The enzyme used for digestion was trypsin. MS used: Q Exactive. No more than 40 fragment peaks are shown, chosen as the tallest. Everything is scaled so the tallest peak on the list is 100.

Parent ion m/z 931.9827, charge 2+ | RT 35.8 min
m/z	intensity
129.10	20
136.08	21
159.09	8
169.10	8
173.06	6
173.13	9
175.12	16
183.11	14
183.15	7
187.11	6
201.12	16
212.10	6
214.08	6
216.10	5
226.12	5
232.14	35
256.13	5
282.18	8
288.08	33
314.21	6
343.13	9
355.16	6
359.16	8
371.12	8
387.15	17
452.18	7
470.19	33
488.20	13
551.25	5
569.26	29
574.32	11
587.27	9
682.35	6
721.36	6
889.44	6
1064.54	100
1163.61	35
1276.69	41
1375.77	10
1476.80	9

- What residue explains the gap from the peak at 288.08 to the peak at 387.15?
  The gap amounts to 99.07; the matching residue is valine (V) at residue mass 99.07.

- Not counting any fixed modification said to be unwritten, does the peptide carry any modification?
  None to report.

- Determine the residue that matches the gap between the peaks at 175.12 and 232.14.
  The gap is 57.02, which matches glycine (G), residue mass 57.02.

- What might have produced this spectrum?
  DGDVTVIVPFVTATTDGR
Match confidence: 99%
Lower-ranked matches: none close

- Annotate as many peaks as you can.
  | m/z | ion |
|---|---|
| 1064.54 | y10 |
| 1276.69 | y12 |
| 232.14 | y2 |
| 1163.61 | y11 |
| 288.08 | b3 |
| 470.19 | b5-H2O |
| 569.26 | b6-H2O |
| 387.15 | b4 |
| 175.12 | y1 |
| 201.12 | internal VT |
| 183.11 | internal VT-H2O |
| 488.20 | b5 |
| 1375.77 | y13 |
| 1476.80 | y14 |
| 173.13 | internal VT-CO |
| 587.27 | b6 |
| 359.16 | a4 |
| 314.21 | internal TVI |
| 173.06 | b2 |

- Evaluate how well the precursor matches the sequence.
  A theoretical m/z of 931.9784 puts the error at +4.7 ppm.

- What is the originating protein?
  Uncharacterized protein (NITMOv2_1019, A0A0K2G909), residues 61 to 78.

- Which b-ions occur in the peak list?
  b2, b3, b4, b5 and b6.

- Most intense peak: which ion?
  For m/z 1064.54, the assignment is y10: the last 10 residues (PFVTATTDGR), charge 1+.